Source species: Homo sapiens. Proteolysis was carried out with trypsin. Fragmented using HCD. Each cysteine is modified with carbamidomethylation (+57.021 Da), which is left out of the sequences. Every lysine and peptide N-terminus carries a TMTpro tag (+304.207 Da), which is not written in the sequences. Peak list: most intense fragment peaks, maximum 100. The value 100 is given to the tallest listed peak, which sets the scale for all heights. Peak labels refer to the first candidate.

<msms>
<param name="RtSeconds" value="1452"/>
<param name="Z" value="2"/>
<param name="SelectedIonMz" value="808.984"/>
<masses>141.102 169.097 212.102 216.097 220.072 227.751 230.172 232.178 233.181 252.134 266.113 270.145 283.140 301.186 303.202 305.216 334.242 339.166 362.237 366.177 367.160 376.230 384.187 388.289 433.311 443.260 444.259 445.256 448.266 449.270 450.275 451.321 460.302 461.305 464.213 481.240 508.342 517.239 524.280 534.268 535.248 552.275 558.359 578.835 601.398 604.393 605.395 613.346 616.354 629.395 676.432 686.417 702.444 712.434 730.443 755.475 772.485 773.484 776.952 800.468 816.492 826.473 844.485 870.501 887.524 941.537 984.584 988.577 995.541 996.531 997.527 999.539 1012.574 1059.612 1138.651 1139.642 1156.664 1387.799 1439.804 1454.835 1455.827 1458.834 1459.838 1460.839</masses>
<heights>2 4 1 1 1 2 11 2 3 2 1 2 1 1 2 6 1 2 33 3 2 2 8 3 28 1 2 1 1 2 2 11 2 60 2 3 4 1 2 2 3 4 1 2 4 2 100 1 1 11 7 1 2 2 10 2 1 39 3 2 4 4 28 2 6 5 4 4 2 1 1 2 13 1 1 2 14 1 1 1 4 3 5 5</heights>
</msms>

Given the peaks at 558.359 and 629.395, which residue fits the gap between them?
The step is 71.036; alanine (A) has residue mass 71.037 and matches it.

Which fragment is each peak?
141.10: internal PA-CO; 169.10: internal PA; 212.10: internal NP; 216.10: internal TN; 252.13: internal PAT-H2O; 270.15: internal PAT; 283.14: internal NPA; 305.22: tag ion; 334.24: a1; 362.24: b1; 384.19: internal PATN; 433.31: a2; 451.32: y1; 461.31: b2; 481.24: internal PATNP; 508.34: y2; 552.28: internal PATNPA; 558.36: b3; 578.84: y9++; 601.40: a4; 605.40: y3; 629.40: b4; 676.43: y4; 702.44: a5; 712.43: b5-H2O; 730.44: b5; 773.48: y5; 800.47: p-NH3++; 816.49: a6; 826.47: b6-H2O; 844.49: b6; 870.50: y6-NH3; 887.52: y6; 941.54: b7; 984.58: a8; 988.58: y7; 995.54: b8-NH3; 1012.57: b8; 1059.61: y8; 1138.65: y9-H2O; 1139.64: y9-NH3; 1156.66: y9

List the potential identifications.
GVPATNPAPGK (very strong, 99%)

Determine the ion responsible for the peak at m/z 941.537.
The ion b7 accounts for m/z 941.537: the first 7 residues (GVPATNP), charge 1+.